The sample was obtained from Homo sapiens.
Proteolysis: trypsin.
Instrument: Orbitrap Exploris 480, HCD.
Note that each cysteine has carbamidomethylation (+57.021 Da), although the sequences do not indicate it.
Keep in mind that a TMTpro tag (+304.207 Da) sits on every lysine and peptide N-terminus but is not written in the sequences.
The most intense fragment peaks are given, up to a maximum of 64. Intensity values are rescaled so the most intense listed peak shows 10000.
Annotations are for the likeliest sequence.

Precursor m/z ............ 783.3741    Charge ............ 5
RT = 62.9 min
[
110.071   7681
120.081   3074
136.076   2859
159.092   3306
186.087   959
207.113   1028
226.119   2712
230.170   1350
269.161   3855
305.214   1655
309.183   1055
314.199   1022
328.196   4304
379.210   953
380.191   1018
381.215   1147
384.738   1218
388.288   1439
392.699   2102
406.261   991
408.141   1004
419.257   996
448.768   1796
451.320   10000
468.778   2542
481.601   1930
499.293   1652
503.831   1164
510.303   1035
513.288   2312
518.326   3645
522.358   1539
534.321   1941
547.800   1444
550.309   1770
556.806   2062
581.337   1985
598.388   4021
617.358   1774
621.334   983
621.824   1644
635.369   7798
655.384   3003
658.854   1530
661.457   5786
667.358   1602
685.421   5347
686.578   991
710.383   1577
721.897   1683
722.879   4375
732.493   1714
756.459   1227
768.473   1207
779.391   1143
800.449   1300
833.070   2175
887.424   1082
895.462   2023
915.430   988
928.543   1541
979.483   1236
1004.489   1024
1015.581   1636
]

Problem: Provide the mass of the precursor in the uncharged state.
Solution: In daltons, 3911.834, from (m/z − 1.00728) × 5.

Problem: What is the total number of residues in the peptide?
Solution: 31 residues.

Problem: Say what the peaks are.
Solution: y_2 +HL (269.161) | y_4 +LQ (510.303) | y_5 +A (581.337) | y_6 +E (710.383) | y_8 +GQ (895.462) | b_1 +N (419.257) | b_2 +V (518.326) | b_3 +H (655.384) | b_3^2+ (328.196) | b_4 +I (768.473) | b_4^2+ (384.738) | b_5^2+ +Q (448.768) | b_6^2+ +E (513.288) | b_7^2+ +S (556.806) | b_9^2+ +FG (658.854) | b_10^2+ +Q (722.879) | b_19^3+ (833.070) | b_20^3+ +Y (887.424) | y_3-H2O (379.210) | y_3-NH3 (380.191) | b_7-H2O^2+ (547.800) | b_8-H2O^2+ (621.334) | b_8-NH3^2+ (621.824) | internal-GQ (186.087) | immonium H (110.071) | immonium F (120.081) | immonium Y (136.076) | immonium W (159.092) | whole tag (305.214)

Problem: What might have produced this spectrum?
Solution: NVHIQESFGQWANTHRDDGYTEQGQEALQHL - 0.90